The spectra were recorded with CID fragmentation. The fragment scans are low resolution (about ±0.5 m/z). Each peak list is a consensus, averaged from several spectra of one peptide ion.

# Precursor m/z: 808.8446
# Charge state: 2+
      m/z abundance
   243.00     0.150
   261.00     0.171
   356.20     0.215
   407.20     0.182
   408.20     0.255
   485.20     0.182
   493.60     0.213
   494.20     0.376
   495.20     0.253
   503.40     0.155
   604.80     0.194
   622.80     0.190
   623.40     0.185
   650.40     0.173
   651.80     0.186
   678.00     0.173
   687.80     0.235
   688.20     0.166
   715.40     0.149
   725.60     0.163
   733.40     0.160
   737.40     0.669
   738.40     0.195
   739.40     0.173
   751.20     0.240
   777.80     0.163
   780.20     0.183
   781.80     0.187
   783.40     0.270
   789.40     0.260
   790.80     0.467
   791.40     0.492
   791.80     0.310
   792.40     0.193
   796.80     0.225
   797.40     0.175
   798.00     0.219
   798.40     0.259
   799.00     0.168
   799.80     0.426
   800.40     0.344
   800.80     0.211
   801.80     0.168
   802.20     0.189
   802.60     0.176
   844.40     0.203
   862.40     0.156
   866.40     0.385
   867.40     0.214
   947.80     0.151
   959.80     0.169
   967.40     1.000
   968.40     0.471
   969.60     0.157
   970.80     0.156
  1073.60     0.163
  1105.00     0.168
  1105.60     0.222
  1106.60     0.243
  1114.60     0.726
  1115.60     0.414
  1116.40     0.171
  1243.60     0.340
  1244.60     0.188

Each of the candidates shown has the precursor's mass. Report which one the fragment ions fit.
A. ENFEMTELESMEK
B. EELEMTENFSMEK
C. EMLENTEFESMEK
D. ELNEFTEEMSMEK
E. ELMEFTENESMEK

The answer is E, ELMEFTENESMEK. b and y ions that find a matching peak: 4 for A, 7 for B, 7 for C, 4 for D and 13 for E.

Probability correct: 99%
What each peak is: y3 +MEK = 407.20; y4 +S = 494.20; y5 +E = 623.40; y6 +N = 737.40; y7 +E = 866.40; y8 +T = 967.40; y9 +F = 1114.60; y10 +E = 1243.60; y11++ +M = 687.80; b4 = 503.40; b5 +F = 650.40; b3-H2O = 356.20; b4-H2O = 485.20; b6-H2O = 733.40; b7-H2O = 862.40; precursor-H2O++ = 799.80; y6 isotope = 738.40; y7 isotope = 867.40; y8 isotope = 968.40; y9 isotope = 1115.60; y10 isotope = 1244.60